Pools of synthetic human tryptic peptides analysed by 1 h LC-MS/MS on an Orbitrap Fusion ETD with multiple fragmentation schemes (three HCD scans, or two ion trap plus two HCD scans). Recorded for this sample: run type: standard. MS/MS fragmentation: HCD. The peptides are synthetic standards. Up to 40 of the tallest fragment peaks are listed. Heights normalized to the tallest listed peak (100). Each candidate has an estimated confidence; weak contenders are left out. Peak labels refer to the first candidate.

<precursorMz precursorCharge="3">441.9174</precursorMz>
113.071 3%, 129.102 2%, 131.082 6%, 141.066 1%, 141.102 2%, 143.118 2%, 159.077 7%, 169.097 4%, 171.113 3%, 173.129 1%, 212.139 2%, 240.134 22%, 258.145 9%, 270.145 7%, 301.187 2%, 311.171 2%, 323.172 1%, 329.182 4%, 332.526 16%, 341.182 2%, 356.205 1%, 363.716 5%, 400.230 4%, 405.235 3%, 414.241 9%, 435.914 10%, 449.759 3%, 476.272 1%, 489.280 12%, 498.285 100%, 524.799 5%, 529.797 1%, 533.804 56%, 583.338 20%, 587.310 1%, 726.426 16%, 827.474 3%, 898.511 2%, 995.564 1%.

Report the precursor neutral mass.
Computed: 1322.730 Da. Method: (m/z − 1.00728) × 3.

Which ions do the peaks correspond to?
y(3) 400.230, y(6) 726.426, y(6)++ 363.716, y(7) 827.474, y(7)++ 414.241, y(8) 898.511, y(8)++ 449.759, y(9) 995.564, y(9)++ 498.285, y(10)++ 533.804, y(10)+++ 356.205, y(11)++ 583.338, b(2) 159.077, b(3) 258.145, b(4) 329.182, y(7)-H2O++ 405.235, y(9)-H2O++ 489.280, y(10)-H2O++ 524.799, b(2)-H2O 141.066, b(3)-H2O 240.134, b(4)-H2O 311.171, a(2) 131.082, a(4) 301.187, parent-H2O+++ 435.914, int(AP-CO) 141.102, int(VA-CO) 143.118, int(AP) 169.097, int(VA) 171.113, int(PAT) 270.145, int(APAT) 341.182

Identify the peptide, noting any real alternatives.
GTVAPATPTKPQR [near certain, 99%]